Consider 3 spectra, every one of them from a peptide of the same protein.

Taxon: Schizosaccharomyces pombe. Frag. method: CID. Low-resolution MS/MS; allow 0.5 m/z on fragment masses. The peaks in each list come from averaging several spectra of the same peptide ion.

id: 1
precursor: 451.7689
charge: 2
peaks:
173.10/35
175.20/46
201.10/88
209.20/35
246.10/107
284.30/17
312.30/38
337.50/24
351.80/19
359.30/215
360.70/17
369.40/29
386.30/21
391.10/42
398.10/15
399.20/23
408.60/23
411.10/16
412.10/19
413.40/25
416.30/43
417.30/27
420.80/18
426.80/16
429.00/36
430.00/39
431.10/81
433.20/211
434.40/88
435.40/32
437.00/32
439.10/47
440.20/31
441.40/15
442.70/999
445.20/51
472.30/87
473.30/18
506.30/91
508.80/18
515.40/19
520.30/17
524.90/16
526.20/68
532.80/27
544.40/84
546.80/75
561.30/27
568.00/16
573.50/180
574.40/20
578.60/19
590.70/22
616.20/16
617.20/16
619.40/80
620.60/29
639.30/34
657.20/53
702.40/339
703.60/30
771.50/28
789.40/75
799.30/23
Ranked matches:
  LSETLLAR [confident]
Assigned peaks: y1 (175.20), y2 (246.10), y3 (359.30), y4 (472.30), y5 (573.50), y6 (702.40), y7 (789.40), b2 (201.10), b4 (431.10), b5 (544.40), y7-H2O (771.50), b5-H2O (526.20), b6-H2O (639.30), a2 (173.10), p-H2O 2+ (442.70), y4 M+1 (473.30), y5 M+1 (574.40), y6 M+1 (703.60)

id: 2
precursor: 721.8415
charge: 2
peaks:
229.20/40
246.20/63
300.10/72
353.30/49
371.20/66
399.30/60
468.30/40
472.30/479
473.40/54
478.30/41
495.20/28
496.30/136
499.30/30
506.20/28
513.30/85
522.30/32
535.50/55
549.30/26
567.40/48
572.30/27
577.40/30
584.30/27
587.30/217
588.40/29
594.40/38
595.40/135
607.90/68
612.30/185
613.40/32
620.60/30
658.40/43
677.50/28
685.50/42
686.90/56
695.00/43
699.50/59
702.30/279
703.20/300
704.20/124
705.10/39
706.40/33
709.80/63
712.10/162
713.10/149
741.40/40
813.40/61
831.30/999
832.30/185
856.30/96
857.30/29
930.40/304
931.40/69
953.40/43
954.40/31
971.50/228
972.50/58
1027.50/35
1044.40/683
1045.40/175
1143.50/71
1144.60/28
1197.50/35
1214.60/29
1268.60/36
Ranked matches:
  LDAVNVEDDPEAR [confident]
Assigned peaks: y2 (246.20), y4 (472.30), y5 (587.30), y6 (702.30), y7 (831.30), y8 (930.40), y9 (1044.40), y10 (1143.50), y10 2+ (572.30), y11 (1214.60), y11 2+ (607.90), b3 (300.10), b4 (399.30), b5 (513.30), b6 (612.30), b7 (741.40), b8 (856.30), b9 (971.50), b12 (1268.60), y7-H2O (813.40), y9-NH3 (1027.50), b5-H2O (495.20), b5-NH3 (496.30), b6-H2O (594.40), b6-NH3 (595.40), b9-H2O (953.40), a4 (371.20), a6 (584.30), y4 M+1 (473.40), y5 M+1 (588.40), b6 M+1 (613.40), y7 M+1 (832.30), b8 M+1 (857.30), y8 M+1 (931.40), b9 M+1 (972.50), y9 M+1 (1045.40), y10 M+1 (1144.60)

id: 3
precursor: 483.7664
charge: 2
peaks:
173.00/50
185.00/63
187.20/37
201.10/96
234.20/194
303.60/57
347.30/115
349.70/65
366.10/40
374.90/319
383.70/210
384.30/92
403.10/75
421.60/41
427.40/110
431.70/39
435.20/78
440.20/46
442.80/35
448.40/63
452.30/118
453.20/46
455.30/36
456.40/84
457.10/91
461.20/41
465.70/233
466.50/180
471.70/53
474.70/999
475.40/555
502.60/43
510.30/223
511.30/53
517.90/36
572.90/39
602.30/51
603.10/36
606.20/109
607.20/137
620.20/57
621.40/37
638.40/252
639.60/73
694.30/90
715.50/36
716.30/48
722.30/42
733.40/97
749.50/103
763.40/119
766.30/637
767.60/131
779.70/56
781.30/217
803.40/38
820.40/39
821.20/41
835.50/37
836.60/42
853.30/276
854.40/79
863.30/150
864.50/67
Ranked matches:
  LSQQYLSK [confident]
Assigned peaks: y2 (234.20), y3 (347.30), y4 (510.30), y5 (638.40), y6 (766.30), y6 2+ (383.70), y7 (853.30), y7 2+ (427.40), b2 (201.10), b4 (457.10), b6 (733.40), b7 (820.40), y6-H2O 2+ (374.90), y7-H2O (835.50), b4-NH3 (440.20), b5-H2O (602.30), b6-NH3 (716.30), b7-NH3 (803.40), p-H2O 2+ (474.70), y4 M+1 (511.30), y5 M+1 (639.60), y7 M+1 (854.40)

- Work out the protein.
  BAG family molecular chaperone regulator 1B (bag102, O59739).

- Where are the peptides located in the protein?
  LSETLLAR (158-165), LDAVNVEDDPEAR (169-181), LSQQYLSK (190-197).

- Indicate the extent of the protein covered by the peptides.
  In residues: 29 of 206, or 14%.